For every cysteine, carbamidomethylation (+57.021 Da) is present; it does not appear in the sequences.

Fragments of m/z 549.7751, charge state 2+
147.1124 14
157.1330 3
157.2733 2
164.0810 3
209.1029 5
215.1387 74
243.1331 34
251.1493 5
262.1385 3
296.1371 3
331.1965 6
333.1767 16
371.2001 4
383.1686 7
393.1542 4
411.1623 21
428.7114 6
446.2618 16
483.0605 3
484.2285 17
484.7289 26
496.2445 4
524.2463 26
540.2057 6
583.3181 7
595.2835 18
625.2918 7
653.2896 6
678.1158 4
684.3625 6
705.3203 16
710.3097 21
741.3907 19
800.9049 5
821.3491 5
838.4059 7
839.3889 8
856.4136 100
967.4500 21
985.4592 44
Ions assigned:
| m/z | ion |
|---|---|
| 147.1124 | y(1) +K |
| 262.1385 | y(2) +D |
| 333.1767 | y(3) +A |
| 446.2618 | y(4) +I |
| 583.3181 | y(5) +H |
| 684.3625 | y(6) +T |
| 741.3907 | y(7) +G |
| 371.2001 | y(7)^2+ |
| 856.4136 | y(8) +N(+0.98) |
| 428.7114 | y(8)^2+ |
| 985.4592 | y(9) +E |
| 243.1331 | b(2) +IE |
| 653.2896 | b(6) |
| 838.4059 | y(8)-H2O |
| 839.3889 | y(8)-NH3 |
| 967.4500 | y(9)-H2O |
| 484.2285 | y(9)-H2O^2+ |
| 215.1387 | a(2) |
| 625.2918 | a(6) |
| 251.1493 | int(HI) |
| 296.1371 | int(GTH) |
| 411.1623 | int(N(+0.98)GTH) |
Best hit: IEN(+0.98)GTHIADK
Estimated confidence: very high, 99%
PTMs: deamidation on N3
Molecular formula: C46H75N13O18
Monoisotopic mass: 1097.5353 Da
Bond coverage: 9 of 9
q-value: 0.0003
Source protein: Chemotaxis protein (B9G79_15120, A0A1Z3NDL8)
Protein positions: 389-398
Organism: Bdellovibrio bacteriovorus
Order not fixed by the main ion series: none

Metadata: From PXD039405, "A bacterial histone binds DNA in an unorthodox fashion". Recorded for this sample: organism: Bdellovibrio bacteriovorus; material: cells; extract: whole cell extract; method: Q Exactive, HCD, 120 min gradient. Peptides were generated by digestion with trypsin. MS2 fragmentation method: HCD.